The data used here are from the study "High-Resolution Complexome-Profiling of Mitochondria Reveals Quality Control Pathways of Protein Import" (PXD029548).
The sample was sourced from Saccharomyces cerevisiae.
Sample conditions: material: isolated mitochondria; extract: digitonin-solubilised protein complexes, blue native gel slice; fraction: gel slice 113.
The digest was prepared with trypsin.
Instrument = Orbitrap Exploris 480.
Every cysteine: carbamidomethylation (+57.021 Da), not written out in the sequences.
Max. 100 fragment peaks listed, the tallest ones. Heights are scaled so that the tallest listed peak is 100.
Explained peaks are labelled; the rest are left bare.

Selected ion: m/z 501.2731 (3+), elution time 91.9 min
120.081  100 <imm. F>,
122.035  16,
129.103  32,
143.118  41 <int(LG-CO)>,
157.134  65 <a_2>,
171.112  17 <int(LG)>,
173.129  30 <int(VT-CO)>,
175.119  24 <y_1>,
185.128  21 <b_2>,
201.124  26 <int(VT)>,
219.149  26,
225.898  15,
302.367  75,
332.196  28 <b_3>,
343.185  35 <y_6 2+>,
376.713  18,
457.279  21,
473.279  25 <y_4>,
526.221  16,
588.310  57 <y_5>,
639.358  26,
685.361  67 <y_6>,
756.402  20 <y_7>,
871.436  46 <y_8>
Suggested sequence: ALFVTVDAPS[Formyl]LGQR
Est. probability: 90%
Error: +2.5 ppm | Matched intensity: 71% | Backbone bonds with an ion: 8 of 13 | Neutral mass: 1500.797 Da